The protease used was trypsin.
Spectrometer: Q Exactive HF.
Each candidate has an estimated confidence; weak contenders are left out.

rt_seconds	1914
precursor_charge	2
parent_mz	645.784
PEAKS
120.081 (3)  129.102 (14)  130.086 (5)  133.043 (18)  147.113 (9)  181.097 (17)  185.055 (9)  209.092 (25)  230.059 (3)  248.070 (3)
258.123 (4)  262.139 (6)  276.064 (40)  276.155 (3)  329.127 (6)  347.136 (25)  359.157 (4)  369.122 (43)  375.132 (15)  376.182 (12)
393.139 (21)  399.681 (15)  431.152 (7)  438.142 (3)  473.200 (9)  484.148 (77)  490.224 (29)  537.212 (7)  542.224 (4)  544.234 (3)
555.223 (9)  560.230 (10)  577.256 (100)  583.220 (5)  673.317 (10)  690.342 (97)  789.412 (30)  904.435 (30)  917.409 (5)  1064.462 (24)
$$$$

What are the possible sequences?
1) EPC[Carbamidomethyl]DVLSNNDK (99%)

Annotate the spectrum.
129.102 → y1-H2O
130.086 → y1-NH3
133.043 → immonium C(cam)
147.113 → y1
209.092 → b2-H2O
248.070 → C[Carbamidomethyl]D-CO internal
262.139 → y2
276.064 → C[Carbamidomethyl]D internal
359.157 → y3-NH3
369.122 → b3-H2O
375.132 → C[Carbamidomethyl]DV internal
376.182 → y3
431.152 → SNND internal
473.200 → y4-NH3
484.148 → b4-H2O
490.224 → y4
560.230 → y5-NH3
577.256 → y5
583.220 → b5-H2O
673.317 → y6-NH3
690.342 → y6
789.412 → y7
904.435 → y8
1064.462 → y9

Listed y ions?
y1, y2, y3, y4, y5, y6, y7, y8 and y9.

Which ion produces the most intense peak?
At m/z 577.256 the ion is y5, which denotes the last 5 residues (SNNDK), charge 1+.

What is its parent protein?
Filamin (A0A5K4E8T7), residues 446 to 456 (other genes whose proteins hold it: 4).